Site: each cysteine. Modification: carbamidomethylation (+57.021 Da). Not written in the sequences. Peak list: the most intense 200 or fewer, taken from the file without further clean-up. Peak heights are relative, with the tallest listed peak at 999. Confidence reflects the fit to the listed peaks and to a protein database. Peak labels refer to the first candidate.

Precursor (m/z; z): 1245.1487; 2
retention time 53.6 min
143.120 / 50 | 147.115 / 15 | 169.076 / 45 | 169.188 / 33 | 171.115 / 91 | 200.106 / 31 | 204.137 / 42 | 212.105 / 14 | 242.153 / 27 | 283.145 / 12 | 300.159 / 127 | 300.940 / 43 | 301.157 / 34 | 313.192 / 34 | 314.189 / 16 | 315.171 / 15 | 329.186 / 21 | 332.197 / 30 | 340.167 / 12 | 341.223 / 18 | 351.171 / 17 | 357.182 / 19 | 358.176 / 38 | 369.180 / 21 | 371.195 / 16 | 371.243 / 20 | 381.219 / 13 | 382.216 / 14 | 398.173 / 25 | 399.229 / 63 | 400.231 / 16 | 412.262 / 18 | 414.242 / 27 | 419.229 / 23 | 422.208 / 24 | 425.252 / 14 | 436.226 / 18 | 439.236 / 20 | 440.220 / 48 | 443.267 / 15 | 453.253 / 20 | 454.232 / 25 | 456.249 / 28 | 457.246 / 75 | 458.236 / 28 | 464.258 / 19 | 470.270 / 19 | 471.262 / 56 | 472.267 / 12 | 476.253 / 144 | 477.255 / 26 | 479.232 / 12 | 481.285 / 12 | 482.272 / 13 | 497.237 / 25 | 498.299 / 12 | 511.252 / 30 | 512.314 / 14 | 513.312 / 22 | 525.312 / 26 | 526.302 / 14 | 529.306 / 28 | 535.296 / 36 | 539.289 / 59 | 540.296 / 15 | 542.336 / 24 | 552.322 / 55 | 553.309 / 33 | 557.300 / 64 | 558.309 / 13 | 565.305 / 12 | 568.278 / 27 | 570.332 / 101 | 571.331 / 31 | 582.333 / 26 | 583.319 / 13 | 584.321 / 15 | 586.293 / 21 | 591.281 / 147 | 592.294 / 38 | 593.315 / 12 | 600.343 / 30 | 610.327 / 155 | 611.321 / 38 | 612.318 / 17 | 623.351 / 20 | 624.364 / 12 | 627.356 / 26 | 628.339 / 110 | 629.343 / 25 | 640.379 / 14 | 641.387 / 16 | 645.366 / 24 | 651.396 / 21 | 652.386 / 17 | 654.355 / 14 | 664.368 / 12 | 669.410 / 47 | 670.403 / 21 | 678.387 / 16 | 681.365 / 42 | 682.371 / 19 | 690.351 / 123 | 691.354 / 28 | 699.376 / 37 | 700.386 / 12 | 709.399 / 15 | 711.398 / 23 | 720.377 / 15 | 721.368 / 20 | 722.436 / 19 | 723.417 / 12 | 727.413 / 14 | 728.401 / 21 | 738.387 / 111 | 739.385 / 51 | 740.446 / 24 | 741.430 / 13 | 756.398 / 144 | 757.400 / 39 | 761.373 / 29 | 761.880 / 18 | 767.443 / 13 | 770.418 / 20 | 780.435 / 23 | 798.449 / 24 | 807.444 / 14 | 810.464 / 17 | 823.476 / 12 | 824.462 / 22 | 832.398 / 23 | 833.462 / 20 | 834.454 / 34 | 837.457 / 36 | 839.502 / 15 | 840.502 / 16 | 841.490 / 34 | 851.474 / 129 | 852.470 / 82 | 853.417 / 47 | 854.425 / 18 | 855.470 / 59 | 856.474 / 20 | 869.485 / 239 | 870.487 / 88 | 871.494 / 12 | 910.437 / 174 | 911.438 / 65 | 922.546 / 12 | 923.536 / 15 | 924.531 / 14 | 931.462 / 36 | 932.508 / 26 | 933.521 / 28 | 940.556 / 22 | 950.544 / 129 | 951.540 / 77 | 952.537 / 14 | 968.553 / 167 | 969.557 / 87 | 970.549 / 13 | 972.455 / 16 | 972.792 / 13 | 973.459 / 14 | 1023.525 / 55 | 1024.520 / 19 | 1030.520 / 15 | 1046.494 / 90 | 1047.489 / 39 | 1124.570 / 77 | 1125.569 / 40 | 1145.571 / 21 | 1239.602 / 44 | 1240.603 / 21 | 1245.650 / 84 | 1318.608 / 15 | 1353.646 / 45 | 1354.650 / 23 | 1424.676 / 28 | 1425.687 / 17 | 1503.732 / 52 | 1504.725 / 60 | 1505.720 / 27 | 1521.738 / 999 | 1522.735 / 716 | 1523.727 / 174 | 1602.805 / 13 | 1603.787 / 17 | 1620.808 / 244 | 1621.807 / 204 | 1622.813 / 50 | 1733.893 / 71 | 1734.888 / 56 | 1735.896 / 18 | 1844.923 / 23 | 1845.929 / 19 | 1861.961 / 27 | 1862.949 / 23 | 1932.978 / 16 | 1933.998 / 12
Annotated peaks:
1521.74 → y15
1522.74 → y15 13C
1620.81 → y16
869.49 → b9
1621.81 → y16 13C
910.44 → y9
1523.73 → y15 13C2
968.55 → b10
610.33 → b7-H2O
591.28 → y6
476.25 → y5
756.40 → b8
851.47 → b9-H2O
950.54 → b10-H2O
300.16 → b3
690.35 → y7
738.39 → b8-H2O
628.34 → b7
171.12 → b2
870.49 → b9 13C
969.56 → b10 13C
852.47 → b9-H2O 13C
951.54 → b10-H2O 13C
1124.57 → y11
1733.89 → y17
911.44 → y9 13C
557.30 → b6
399.23 → b4
1504.73 → y15-H2O 13C
539.29 → b6-H2O
1734.89 → y17 13C
1023.53 → y10
1503.73 → y15-H2O
739.39 → b8-H2O 13C
143.12 → a2
1622.81 → y16 13C2
853.42 → y8
1353.65 → y13
1239.60 → y12
204.14 → y2
1125.57 → y11 13C
757.40 → b8 13C
358.18 → internal GTAQ
313.19 → internal AQI
841.49 → a9
301.16 → internal TAQ
200.11 → internal AQ
332.20 → y3
600.34 → a7
761.37 → y15++
691.35 → y7 13C
456.25 → b5
1424.68 → y14
529.31 → a6
1505.72 → y15-H2O 13C2
242.15 → internal QI
1861.96 → y18
414.24 → internal TAQI
477.26 → y5 13C
398.17 → internal PAND
629.34 → b7 13C
1862.95 → y18 13C
1844.92 → y18-NH3
1354.65 → y13 13C
419.23 → y4
940.56 → a10
728.40 → a8
329.19 → internal VGTA
1240.60 → y12 13C
1845.93 → y18-NH3 13C
1024.52 → y10 13C
1735.90 → y17 13C2
341.22 → internal QIV
412.26 → internal AQIV
761.88 → y15++ 13C
854.43 → y8 13C
1603.79 → y16-NH3
1425.69 → y14 13C
400.23 → b4 13C
1932.98 → y19
314.19 → y3-H2O
540.30 → b6-H2O 13C
147.12 → y1
315.17 → y3-NH3
952.54 → b10-H2O 13C2
382.22 → internal VPAN
381.22 → b4-H2O
1602.81 → y16-H2O
558.31 → b6 13C
283.15 → internal PAN
871.49 → b9 13C2
Proposed sequence: GLEVGTAQIVPANDTLGYVDGSQGK, 99%
Mods: none; Molecular formula: C107H173N29O39; Mass error: +15.4 ppm; Matched intensity: 72%; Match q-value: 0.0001; Species: Carnobacterium maltaromaticum

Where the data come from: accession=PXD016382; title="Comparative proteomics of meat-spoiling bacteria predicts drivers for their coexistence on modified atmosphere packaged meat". Experimental condition: material: bacterial cells; medium: meat simulation medium; time: exponential growth phase. The digestion used trypsin. Fragmentation by HCD; spectra measured on Q Exactive HF-X.